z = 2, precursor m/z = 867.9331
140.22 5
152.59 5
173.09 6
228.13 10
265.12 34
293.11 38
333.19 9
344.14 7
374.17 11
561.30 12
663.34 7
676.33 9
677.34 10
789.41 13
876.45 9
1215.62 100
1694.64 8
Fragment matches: y(2) +WK at 333.19; y(4) +DL at 561.30; y(5) +N(deam) at 676.33; y(6) +I at 789.41; y(7) +S at 876.45; y(10) +PEL at 1215.62; b(2) +EY at 293.11; y(11)-H2O^2 at 663.34; b(3)-H2O at 374.17; a(2) at 265.12; internal-VQ at 228.13; internal-IN(deam)D at 344.14
Possible sequences: {"EYVQPELSIN(deam)DLWK": 0.99}
Modified residues: deamidation on N10 | Elemental formula: C80H119N17O26 | Matched intensity: 89% | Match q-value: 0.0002 | Observed mass: 1733.852 Da

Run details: The study's record names Spodoptera frugiperda and Trichoplusia ni. Proteins were cut into peptides with trypsin. These are deconvoluted peaks, so an ion of higher charge, the precursor included, can appear at its 1+ m/z.